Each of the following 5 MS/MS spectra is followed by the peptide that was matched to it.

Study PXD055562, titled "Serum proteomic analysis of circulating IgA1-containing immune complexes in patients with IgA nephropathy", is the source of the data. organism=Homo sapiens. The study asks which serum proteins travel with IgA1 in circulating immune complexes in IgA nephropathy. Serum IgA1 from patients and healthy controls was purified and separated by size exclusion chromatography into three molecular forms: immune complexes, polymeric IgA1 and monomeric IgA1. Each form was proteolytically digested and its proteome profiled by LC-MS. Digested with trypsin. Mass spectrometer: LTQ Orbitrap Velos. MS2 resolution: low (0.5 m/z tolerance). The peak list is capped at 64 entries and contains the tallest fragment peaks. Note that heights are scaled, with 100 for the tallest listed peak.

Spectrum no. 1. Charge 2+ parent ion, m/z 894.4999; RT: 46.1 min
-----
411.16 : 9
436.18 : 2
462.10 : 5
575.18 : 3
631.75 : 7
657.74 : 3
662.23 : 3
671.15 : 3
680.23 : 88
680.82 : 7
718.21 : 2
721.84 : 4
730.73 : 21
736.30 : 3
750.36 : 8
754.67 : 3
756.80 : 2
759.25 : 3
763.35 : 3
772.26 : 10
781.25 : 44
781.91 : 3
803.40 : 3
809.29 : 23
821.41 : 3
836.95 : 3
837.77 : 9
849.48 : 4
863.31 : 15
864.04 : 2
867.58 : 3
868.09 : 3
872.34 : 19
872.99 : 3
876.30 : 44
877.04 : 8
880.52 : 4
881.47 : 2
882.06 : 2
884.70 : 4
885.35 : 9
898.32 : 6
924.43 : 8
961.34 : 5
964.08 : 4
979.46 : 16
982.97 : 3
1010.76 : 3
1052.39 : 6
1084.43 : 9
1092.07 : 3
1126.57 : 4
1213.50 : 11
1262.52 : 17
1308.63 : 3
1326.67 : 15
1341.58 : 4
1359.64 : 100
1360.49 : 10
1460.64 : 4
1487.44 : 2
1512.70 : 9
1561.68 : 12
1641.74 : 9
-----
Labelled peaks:
- 462.10: y3 +WEK
- 575.18: y4 +L
- 662.23: y5 +S
- 809.29: y6 +F
- 924.43: y7 +D
- 1052.39: y8 +K
- 1262.52: y10 +PL
- 631.75: y10++
- 1359.64: y11 +P
- 680.23: y11++
- 1460.64: y12 +T
- 730.73: y12++
- 1561.68: y13 +T
- 781.25: y13++
- 837.77: y14++ +I
- 736.30: b7
- 979.46: b9 +KD
- 1126.57: b10 +F
- 1213.50: b11 +S
- 1326.67: b12 +L
- 1512.70: b13 +W
- 1641.74: b14 +E
- 1341.58: y11-H2O
- 772.26: y13-H2O++
- 411.16: b4-H2O
- 1308.63: b12-H2O
- 885.35: prec-H2O++
- 1360.49: y11 iso1
Best match: IITTPPLKDFSLWEK - near certain, 99%
Monoisotopic mass: 1786.9869 Da
Bonds covered: 13 of 14
Protein match: Apolipoprotein B-100 (APOB, P04114)
Residues: 3141-3155
Peptide ends: one end was not made by the enzyme
Order not shown by the fragments: P6-L7

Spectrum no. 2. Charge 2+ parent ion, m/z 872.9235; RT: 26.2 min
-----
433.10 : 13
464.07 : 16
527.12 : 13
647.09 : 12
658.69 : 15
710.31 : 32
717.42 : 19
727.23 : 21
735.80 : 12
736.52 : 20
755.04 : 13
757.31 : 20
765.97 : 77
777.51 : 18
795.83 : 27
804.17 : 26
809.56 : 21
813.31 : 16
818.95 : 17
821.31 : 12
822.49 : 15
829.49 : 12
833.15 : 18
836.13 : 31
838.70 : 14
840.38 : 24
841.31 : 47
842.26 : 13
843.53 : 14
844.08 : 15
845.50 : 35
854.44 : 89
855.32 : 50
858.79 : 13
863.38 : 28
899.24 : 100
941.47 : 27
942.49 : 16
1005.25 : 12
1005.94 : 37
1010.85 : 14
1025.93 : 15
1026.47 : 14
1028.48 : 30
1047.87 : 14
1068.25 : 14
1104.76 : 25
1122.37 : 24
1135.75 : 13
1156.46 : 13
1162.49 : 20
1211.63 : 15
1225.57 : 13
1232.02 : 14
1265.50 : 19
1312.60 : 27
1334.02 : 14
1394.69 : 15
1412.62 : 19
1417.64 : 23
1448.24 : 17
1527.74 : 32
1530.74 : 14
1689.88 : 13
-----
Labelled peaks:
- 710.31: y6
- 941.47: y8 +CQ
- 1028.48: y9 +S
- 1156.46: y10 +Q
- 1417.64: y13 +SSS
- 1530.74: y14 +I
- 765.97: y14++
- 822.49: y15++ +L
- 717.42: b7
- 1412.62: b13
- 1527.74: b14 +D
- 1225.57: y11-H2O
- 1312.60: y12-H2O
- 1394.69: b13-H2O
- 942.49: y8 iso1
Best match: TLISSSQSCQYTLDAK - near certain, 99%
Monoisotopic mass: 1743.8349 Da
Bonds covered: 9 of 15
Protein match: Apolipoprotein B-100 (APOB, P04114)
Residues: 237-252
Peptide ends: one end was not made by the enzyme
Order not shown by the fragments: C9-Q10, Y11-L13, A15-K16

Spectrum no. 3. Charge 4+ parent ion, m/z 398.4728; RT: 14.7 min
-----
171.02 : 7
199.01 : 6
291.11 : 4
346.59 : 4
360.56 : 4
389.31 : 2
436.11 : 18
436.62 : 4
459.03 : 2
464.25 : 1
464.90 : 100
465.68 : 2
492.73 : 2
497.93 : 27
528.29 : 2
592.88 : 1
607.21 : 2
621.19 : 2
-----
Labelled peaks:
- 436.11: y7++
- 464.90: y12+++
- 497.93: y13+++ +V
- 199.01: b2 +VV
- 360.56: b7++
- 389.31: b4-H2O
- 171.02: a2
Best match: VVAHEALPNRVTER - very likely, 90%
Monoisotopic mass: 1589.8638 Da
Bonds covered: 3 of 13
Peptide ends: one end was not made by the enzyme
Order not shown by the fragments: A3-L7, P8-R14

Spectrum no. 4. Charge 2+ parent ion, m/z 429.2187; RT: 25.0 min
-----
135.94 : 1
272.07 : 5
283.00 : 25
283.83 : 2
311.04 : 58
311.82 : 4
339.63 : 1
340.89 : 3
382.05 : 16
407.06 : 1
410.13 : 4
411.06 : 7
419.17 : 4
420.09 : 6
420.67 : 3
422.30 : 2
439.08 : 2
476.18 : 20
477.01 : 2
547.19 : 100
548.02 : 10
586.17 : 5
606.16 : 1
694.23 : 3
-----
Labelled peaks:
- 272.07: y2 +PR
- 419.17: y3 +F
- 476.18: y4 +G
- 547.19: y5 +A
- 694.23: y6 +F
- 311.04: b2 +YF
- 382.05: b3 +A
- 439.08: b4 +G
- 586.17: b5 +F
- 283.00: a2
- 411.06: a4
- 420.09: prec-H2O++
- 477.01: y4 iso1
- 548.02: y5 iso1
Best match: YFAGFPR - near certain, 99%
Monoisotopic mass: 856.4232 Da
Bonds covered: 5 of 6
Protein match: Vitamin K-dependent protein S (PROS1, P07225)
Residues: 426-432
Peptide ends: one end was not made by the enzyme
Order not shown by the fragments: P6-R7

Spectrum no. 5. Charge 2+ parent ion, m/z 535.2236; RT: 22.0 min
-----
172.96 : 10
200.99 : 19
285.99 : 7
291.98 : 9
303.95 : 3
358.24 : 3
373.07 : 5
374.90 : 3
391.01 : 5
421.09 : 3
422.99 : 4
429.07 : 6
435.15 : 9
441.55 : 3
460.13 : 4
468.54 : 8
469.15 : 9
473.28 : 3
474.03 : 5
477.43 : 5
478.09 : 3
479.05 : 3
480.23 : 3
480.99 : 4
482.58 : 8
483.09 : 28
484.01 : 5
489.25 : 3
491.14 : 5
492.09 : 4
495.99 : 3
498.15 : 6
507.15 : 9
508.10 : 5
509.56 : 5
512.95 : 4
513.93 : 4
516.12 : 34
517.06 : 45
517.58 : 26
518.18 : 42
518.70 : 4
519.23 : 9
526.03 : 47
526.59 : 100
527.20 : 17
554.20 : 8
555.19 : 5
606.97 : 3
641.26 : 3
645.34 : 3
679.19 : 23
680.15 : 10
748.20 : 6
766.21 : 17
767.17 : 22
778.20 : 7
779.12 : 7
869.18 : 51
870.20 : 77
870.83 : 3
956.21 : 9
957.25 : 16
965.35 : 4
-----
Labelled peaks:
- 291.98: y2 +WS
- 429.07: y3 +H
- 516.12: y4 +S
- 679.19: y5 +Y
- 766.21: y6 +S
- 869.18: y7 +C
- 435.15: y7++
- 956.21: y8 +S
- 200.99: b2 +LS
- 303.95: b3 +C
- 391.01: b4 +S
- 554.20: b5 +Y
- 641.26: b6 +S
- 778.20: b7 +H
- 482.58: b8++ +W
- 498.15: y4-H2O
- 748.20: y6-H2O
- 285.99: b3-H2O
- 373.07: b4-H2O
- 172.96: a2
- 526.59: prec-H2O++
- 680.15: y5 iso1
Best match: LSCSYSHWS - near certain, 99%
Monoisotopic mass: 1068.4335 Da
Bonds covered: 8 of 8
Protein match: C4b-binding protein alpha chain (C4BPA, P04003)
Residues: 466-474
Peptide ends: one end was not made by the enzyme
Order not shown by the fragments: none